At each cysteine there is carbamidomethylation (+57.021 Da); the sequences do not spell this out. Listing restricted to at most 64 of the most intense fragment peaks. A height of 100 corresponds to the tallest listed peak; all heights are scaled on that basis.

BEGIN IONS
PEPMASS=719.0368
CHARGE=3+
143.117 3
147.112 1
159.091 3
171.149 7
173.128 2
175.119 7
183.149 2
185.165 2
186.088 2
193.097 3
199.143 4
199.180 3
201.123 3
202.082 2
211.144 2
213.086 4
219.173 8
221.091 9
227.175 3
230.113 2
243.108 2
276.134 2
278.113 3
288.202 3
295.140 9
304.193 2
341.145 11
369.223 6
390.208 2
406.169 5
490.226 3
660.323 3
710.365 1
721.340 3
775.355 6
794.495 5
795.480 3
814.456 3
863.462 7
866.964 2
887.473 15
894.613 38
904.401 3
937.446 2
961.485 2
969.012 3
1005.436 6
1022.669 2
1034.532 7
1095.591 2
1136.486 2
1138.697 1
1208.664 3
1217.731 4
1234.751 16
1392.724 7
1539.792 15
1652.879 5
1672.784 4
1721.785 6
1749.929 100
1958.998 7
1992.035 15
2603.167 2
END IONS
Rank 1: YGGQPLFSEK(+14.02)FPTLWSGAR, probability 75% / YGGQPLFSE(+14.02)KFPTLWSGAR, probability 15%
These differ only in where the modification sits.
Fragment ions, assuming the first:
175.12 → y1
390.21 → y4
887.47 → y8
1034.53 → y9
1392.72 → y12
1539.79 → y13
1652.88 → y14
1749.93 → y15
1992.04 → y18
221.09 → b2
278.11 → b3
406.17 → b4
193.10 → a2
183.15 → int PL-CO
186.09 → int GQ
211.14 → int PL
243.11 → int GGQ
159.09 → immonium W

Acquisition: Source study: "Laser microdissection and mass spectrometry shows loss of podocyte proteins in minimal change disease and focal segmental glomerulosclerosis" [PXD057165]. Species: Homo sapiens. Sample conditions: material: kidney glomeruli (laser-microdissected, FFPE biopsy); clinical group: membranous nephropathy. Digestion enzyme: trypsin. Measurements were performed with Q Exactive as the instrument.